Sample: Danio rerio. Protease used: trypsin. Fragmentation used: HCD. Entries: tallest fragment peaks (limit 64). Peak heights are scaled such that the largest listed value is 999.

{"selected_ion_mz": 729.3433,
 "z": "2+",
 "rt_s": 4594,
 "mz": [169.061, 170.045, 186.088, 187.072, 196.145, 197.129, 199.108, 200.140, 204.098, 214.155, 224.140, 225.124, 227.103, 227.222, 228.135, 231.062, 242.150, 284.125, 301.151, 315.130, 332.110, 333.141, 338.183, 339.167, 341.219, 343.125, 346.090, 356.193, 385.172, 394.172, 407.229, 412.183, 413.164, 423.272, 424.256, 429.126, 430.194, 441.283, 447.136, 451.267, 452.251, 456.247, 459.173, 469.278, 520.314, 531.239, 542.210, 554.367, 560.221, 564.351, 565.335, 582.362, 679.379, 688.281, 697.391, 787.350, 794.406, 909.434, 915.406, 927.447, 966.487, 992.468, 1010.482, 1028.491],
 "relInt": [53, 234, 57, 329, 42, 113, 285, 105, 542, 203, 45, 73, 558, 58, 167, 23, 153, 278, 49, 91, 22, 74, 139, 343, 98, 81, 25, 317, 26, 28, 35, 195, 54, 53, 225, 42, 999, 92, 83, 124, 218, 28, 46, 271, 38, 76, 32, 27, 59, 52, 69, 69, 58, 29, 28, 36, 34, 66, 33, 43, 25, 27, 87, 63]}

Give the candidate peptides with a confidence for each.
QINIIDDDTPEGQ (0.99)

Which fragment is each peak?
y(2)-H2O (186.088), y(2)-NH3 (187.072), TP internal (199.108), IN-CO internal (200.140), y(2) (204.098), a(2) (214.155), b(2)-H2O (224.140), b(2)-NH3 (225.124), PE internal (227.103), IN internal (228.135), DD internal (231.062), b(2) (242.150), PEG internal (284.125), y(3)-H2O (315.130), DDT internal (332.110), y(3) (333.141), b(3)-H2O (338.183), b(3)-NH3 (339.167), INI internal (341.219), DDD internal (346.090), b(3) (356.193), TPEG internal (385.172), y(4)-H2O (412.183), y(4)-NH3 (413.164), y(4) (430.194), a(4) (441.283), DDDT internal (447.136), b(4)-H2O (451.267), b(4)-NH3 (452.251), NIID internal (456.247), IDDD internal (459.173), b(4) (469.278), y(5) (531.239), a(5) (554.367), b(5)-H2O (564.351), b(5)-NH3 (565.335), b(5) (582.362), b(6)-H2O (679.379), b(6) (697.391), b(7)-H2O (794.406), b(8)-H2O (909.434), b(8) (927.447), b(9)-H2O (1010.482), b(9) (1028.491)

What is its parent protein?
Vitellogenin 6 precursor (vtg6, A0A8M1NG90), residues 1050 to 1062 (other genes whose proteins hold it: 4).

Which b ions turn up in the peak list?
b2, b3, b4, b5, b6, b8 and b9.

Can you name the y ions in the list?
y2, y3, y4 and y5.

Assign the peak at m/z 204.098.
Ion: y(2). m/z: 204.098. Corresponds to the last 2 residues (GQ), charge 1+.